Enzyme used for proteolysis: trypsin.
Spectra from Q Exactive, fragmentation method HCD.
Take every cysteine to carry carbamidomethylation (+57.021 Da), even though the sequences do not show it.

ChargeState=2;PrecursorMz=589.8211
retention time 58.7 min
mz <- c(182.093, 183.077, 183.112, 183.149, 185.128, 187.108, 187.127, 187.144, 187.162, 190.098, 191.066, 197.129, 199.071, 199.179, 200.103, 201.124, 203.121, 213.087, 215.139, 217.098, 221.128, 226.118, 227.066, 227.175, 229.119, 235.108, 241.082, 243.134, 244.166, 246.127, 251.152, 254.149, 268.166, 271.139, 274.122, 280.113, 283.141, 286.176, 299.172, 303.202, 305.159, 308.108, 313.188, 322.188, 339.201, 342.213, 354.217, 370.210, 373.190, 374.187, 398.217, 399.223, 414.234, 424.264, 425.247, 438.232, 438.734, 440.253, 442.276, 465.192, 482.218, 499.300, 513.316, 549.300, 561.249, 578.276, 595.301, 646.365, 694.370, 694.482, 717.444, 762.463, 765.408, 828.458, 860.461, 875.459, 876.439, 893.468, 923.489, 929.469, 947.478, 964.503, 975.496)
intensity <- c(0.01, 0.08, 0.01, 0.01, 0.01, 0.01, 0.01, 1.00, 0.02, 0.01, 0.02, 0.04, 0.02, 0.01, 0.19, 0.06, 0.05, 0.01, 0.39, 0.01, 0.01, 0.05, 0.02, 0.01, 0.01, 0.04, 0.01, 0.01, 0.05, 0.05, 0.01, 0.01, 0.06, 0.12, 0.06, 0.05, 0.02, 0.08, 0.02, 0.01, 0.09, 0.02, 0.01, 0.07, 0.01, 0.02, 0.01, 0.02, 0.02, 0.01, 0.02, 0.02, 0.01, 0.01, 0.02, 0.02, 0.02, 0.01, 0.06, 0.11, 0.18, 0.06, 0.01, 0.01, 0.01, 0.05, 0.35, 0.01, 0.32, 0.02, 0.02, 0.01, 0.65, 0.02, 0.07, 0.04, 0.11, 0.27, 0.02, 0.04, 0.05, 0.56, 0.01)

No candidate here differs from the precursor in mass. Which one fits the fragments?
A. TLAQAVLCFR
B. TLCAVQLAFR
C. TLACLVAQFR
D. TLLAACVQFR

Answer: A
b and y ions with a match: 10 for A, 3 for B, 5 for C and 3 for D.

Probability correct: 99%
Fragment ions:
322.188,y2
482.218,y3
595.301,y4
694.370,y5
765.408,y6
893.468,y7
964.503,y8
215.139,b2
286.176,b3
414.234,b4
305.159,y2-NH3
465.192,y3-NH3
578.276,y4-NH3
876.439,y7-NH3
947.478,y8-NH3
197.129,b2-H2O
268.166,b3-H2O
187.144,a2
185.128,internal-LA
200.103,internal-AQ
246.127,internal-LC-CO
271.139,internal-AQA
274.122,internal-LC
280.113,internal-CF-CO
299.172,internal-QAV
308.108,internal-CF
313.188,internal-LAQ
370.210,internal-AQAV
373.190,internal-VLC